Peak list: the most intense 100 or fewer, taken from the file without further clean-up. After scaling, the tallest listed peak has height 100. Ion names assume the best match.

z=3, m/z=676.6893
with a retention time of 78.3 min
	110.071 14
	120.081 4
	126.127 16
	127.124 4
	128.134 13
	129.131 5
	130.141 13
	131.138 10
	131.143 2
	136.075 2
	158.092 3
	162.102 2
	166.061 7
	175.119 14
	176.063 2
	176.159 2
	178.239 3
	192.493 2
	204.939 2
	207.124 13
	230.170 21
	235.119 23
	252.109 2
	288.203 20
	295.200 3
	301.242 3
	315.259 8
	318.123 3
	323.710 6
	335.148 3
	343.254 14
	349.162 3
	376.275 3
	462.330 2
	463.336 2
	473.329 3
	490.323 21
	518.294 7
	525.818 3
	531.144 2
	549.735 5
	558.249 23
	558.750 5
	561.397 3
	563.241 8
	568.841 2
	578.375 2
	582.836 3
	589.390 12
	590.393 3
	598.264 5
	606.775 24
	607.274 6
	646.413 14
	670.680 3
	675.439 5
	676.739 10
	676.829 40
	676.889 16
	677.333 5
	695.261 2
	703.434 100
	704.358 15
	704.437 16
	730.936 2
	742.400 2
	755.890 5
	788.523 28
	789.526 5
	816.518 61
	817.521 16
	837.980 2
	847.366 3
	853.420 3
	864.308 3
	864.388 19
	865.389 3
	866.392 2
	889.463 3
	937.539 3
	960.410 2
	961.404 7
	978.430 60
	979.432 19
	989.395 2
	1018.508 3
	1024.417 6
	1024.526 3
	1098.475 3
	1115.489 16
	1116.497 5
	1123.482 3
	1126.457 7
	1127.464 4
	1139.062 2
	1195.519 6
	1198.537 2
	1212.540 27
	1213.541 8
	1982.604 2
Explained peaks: immonium H 110.071, immonium F 120.081, reporter 126.127, reporter 127.124, reporter 128.134, reporter 129.131, reporter 130.141, reporter 131.138, reporter 131.143, y(1)-NH3+ 158.092, y(1)+ 175.119, internal PH-CO 207.124, tag ion 230.170, internal PH 235.119, internal HN 252.109, y(2)+ 288.203, a(1)+ 315.259, b(1)+ 343.254, internal PHN 349.162, a(2)+ 462.330, b(2)+ 490.323, y(4)+ 518.294, b(8)++ 525.818, y(9)-NH3++ 549.735, y(9)++ 558.249, y(9)++ iso1 558.750, a(3)+ 561.397, b(9)++ 582.836, b(3)+ 589.390, b(3)+ iso1 590.393, y(10)-NH3++ 598.264, y(10)++ 606.775, y(10)++ iso1 607.274, b(4)+ 646.413, parent-H2O+++ 670.680, a(5)+ 675.439, internal PHNC[Carbamidomethyl]GE 695.261, b(5)+ 703.434, y(6)+ 704.358, b(5)+ iso1 704.437, b(12)++ 755.890, a(6)+ 788.523, a(6)+ iso1 789.526, b(6)+ 816.518, b(6)+ iso1 817.521, y(7)-NH3+ 847.366, y(7)+ 864.388, y(7)+ iso1 865.389, y(7)+ iso2 866.392, y(8)-NH3+ 961.404, y(8)+ 978.430, y(8)+ iso1 979.432, y(9)+ 1115.489, y(9)+ iso1 1116.497, y(10)-NH3+ 1195.519, y(10)+ 1212.540, y(10)+ iso1 1213.541
Proposed sequence: [TMT6plex]-IFVGGIPHNC[Carbamidomethyl]GETELR
Assignment confidence: 99%
Chemical formula: C86[13C]4H143N24[15N]O26S; Calculated mass: 2027.0461 Da; Bonds covered: 13 of 15; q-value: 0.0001; Organism: Felis catus; Observed mass: 2027.046 Da

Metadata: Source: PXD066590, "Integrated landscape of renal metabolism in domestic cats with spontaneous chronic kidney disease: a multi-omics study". The sample is from Felis catus. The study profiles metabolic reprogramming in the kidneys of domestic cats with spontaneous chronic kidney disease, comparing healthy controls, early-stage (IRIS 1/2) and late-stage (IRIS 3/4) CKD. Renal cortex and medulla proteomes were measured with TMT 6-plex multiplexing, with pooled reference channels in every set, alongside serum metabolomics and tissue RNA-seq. Experimental condition: material: kidney medulla. Proteolytic enzyme: trypsin. The data come from Orbitrap Fusion Lumos.